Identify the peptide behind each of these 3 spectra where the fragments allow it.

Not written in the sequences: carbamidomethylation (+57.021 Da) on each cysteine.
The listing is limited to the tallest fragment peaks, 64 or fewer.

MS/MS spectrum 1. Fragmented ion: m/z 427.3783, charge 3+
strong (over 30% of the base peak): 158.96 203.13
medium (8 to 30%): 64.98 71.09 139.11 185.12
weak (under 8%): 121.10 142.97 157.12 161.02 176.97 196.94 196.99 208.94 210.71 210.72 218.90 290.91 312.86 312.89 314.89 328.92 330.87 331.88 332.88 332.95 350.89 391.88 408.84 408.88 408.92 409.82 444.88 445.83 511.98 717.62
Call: no peptide assigned
Observed mass: 1279.113 Da

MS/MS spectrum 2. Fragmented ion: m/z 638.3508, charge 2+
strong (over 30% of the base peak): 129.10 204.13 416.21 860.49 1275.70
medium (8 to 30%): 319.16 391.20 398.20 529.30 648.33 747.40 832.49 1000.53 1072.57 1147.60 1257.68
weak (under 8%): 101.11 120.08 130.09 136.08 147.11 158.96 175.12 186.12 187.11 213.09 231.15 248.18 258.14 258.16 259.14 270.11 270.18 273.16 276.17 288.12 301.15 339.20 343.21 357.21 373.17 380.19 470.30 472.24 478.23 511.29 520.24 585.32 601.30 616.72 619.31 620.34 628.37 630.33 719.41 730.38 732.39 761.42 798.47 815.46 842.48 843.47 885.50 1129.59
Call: no peptide assigned
Observed mass: 1274.687 Da

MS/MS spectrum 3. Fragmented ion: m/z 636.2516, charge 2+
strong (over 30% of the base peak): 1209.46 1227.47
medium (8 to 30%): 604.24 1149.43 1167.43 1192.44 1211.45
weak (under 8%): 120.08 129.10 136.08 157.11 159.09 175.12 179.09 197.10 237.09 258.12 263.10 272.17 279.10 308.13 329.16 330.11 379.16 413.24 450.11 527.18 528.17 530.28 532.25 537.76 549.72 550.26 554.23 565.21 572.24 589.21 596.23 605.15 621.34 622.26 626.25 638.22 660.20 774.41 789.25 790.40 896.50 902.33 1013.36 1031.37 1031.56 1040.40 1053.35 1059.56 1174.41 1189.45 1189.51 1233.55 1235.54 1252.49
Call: no peptide assigned
Observed mass: 1270.489 Da

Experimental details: Species of origin: Candidatus Nitrosocaldus cavascurensis. The study investigates the subunit composition of the archaeal ammonia monooxygenase (AMO) complex using blue-native PAGE complexome profiling of membrane protein complexes. This dataset covers the thermophilic ammonia-oxidizing archaeon Nitrosocaldus cavascurensis, grown as a bioreactor batch culture; selected gel bands from one membrane preparation were analysed by mass spectrometry. Experimental condition: material: cell membrane fraction; medium: freshwater medium with 1 mM ammonium chloride and 1 mM pyruvate; setting: bioreactor batch culture at 68 °C, pH 7.0; extract: n-dodecyl-beta-D-maltoside solubilized membrane proteins, blue-native PAGE gel bands. The enzyme used for digestion was trypsin. The mass spectrometer used for acquisition was Q Exactive HF. Charge deconvolution was applied to those fragments whose charge was readable.